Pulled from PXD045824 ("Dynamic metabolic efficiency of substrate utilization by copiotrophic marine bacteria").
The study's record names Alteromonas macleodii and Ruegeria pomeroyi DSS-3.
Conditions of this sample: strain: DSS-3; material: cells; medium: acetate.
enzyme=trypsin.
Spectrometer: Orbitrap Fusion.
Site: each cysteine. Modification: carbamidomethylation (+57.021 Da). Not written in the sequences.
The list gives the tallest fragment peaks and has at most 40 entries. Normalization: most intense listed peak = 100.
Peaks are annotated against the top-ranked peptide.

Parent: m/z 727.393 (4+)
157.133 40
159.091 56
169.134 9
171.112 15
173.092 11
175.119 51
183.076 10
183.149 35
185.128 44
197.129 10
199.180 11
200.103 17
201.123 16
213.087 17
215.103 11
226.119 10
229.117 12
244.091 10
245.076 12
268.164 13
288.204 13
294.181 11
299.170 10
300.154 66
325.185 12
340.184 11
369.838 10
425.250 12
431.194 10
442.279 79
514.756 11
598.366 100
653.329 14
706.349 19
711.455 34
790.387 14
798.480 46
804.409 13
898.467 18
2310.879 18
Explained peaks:
- 175.119: y1 +R
- 442.279: y4 +PAV
- 598.366: y6 +GV
- 711.455: y7 +L
- 798.480: y8 +S
- 185.128: b2 +AL
- 300.154: b3 +D
- 431.194: b4 +M
- 425.250: y4-NH3
- 157.133: a2
- 169.134: VP-CO internal
- 171.112: VA internal
- 197.129: VP internal
- 200.103: AQ internal
- 201.123: LS internal
- 229.117: LD internal
- 268.164: VPA internal
- 299.170: VAQ internal
- 325.185: GVPA internal
- 159.091: W immonium
Suggested sequence: ALDMLSLERPAIDWVAQAQSLGVPAVR
Reliability: 0.90
Also possible: none
PTMs: none; Formula: C129H212N36O38S; Calculated monoisotopic mass: 2905.5484 Da; Share of listed intensity explained: 70%; Protein match: Thiamine pyrophosphate-binding domain protein (SPO2883, Q5LPG5); Neutral mass: 2905.543 Da; Order not shown by the fragments: A1-L2, L5-Q19, G22-V23, P24-V26